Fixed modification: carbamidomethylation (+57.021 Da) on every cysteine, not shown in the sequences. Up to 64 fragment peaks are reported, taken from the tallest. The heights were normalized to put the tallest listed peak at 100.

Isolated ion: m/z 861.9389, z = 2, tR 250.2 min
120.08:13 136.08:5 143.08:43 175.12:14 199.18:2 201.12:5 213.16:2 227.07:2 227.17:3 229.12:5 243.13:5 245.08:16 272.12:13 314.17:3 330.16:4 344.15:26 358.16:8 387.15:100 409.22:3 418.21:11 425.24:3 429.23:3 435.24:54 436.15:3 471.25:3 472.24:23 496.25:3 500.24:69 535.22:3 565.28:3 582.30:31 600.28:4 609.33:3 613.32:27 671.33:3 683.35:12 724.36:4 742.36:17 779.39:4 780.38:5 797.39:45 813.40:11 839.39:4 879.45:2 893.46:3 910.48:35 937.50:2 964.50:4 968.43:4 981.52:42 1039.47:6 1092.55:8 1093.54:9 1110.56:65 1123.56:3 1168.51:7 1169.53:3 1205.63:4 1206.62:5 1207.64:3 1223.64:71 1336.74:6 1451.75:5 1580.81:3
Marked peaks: {"175.12": "y1+", "435.24": "y3+", "582.30": "y4+", "683.35": "y5+", "797.39": "y6+", "910.48": "y7+", "981.52": "y8+", "1110.56": "y9+", "1223.64": "y10+", "1336.74": "y11+", "1451.75": "y12+", "1580.81": "y13+", "143.08": "b1+", "272.12": "b2+", "387.15": "b3+", "500.24": "b4+", "613.32": "b5+", "742.36": "b6+", "813.40": "b7+", "418.21": "y3-NH3+", "565.28": "y4-NH3+", "779.39": "y6-H2O+", "964.50": "y8-NH3+", "1092.55": "y9-H2O+", "1093.54": "y9-NH3+", "1205.63": "y10-H2O+", "1206.62": "y10-NH3+", "1123.56": "b10-H2O+", "472.24": "a4+", "199.18": "internal-II-CO", "201.12": "internal-DI-CO", "227.07": "internal-ED-H2O", "227.17": "internal-II", "229.12": "internal-DI", "243.13": "internal-IE", "245.08": "internal-ED", "314.17": "internal-IEA", "358.16": "internal-EDI", "471.25": "internal-EDII", "120.08": "imm. F", "136.08": "imm. Y"}
Peptide: [Carbamyl]-VEDIIEAINTFPYR
Conf.: 99%
Runners-up: none in contention
Formula: C78H119N19O25 | Precursor error: +0.5 ppm | Backbone bonds with an ion: 12 of 13 | Neutral mass: 1721.863 Da | Residues the ladder does not order: P12-Y13

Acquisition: Source species: Homo sapiens. Conditions of this sample: material: high-grade serous ovarian tumour tissue; clinical group: high-grade serous ovarian cancer. Cleaved with trypsin. Precursors were fragmented using HCD.